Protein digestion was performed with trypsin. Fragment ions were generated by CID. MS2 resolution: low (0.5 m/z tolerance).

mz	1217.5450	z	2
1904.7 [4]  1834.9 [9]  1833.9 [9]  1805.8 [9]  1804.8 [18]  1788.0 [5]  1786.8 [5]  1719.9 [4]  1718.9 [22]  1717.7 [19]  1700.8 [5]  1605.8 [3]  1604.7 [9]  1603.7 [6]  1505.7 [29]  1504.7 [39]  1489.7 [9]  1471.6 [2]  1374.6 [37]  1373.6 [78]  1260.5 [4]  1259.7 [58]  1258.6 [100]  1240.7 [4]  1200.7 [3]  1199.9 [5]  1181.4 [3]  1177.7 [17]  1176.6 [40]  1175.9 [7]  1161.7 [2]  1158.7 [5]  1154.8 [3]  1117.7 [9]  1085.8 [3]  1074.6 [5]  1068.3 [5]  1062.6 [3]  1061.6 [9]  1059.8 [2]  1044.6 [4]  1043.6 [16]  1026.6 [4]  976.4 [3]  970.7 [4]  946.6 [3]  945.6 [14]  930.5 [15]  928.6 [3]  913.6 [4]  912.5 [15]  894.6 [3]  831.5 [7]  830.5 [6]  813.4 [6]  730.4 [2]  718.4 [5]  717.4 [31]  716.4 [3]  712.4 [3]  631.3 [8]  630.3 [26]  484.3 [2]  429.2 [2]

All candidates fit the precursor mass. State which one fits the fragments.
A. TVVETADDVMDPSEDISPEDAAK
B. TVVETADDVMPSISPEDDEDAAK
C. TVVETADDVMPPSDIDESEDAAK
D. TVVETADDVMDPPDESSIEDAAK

Option A, TVVETADDVMDPSEDISPEDAAK. Looking at matched b and y ions, we get 25 for A, 15 for B, 14 for C and 16 for D.

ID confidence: 99%
Fragment ions:
* 429.2 = b4
* 630.3 = y6
* 631.3 = y6 isotope
* 716.4 = b7
* 717.4 = y7
* 718.4 = y7 isotope
* 813.4 = b8-H2O
* 830.5 = y8
* 831.5 = b8
* 912.5 = b9-H2O
* 913.6 = b9-H2O isotope
* 930.5 = b9
* 945.6 = y9
* 946.6 = y9 isotope
* 1043.6 = b10-H2O
* 1044.6 = b10-H2O isotope
* 1061.6 = b10
* 1062.6 = b10 isotope
* 1074.6 = y10
* 1117.7 = y21++
* 1161.7 = y11
* 1176.6 = b11
* 1177.7 = b11 isotope
* 1240.7 = y12-H2O
* 1258.6 = y12
* 1259.7 = y12 isotope
* 1373.6 = y13
* 1374.6 = y13 isotope
* 1471.6 = b14-H2O
* 1489.7 = b14
* 1504.7 = y14
* 1505.7 = y14 isotope
* 1603.7 = y15
* 1604.7 = b15
* 1605.8 = b15 isotope
* 1700.8 = y16-H2O
* 1717.7 = b16
* 1718.9 = y16
* 1719.9 = y16 isotope
* 1786.8 = b17-H2O
* 1788.0 = b17-H2O isotope
* 1804.8 = b17
* 1805.8 = b17 isotope
* 1833.9 = y17
* 1834.9 = y17 isotope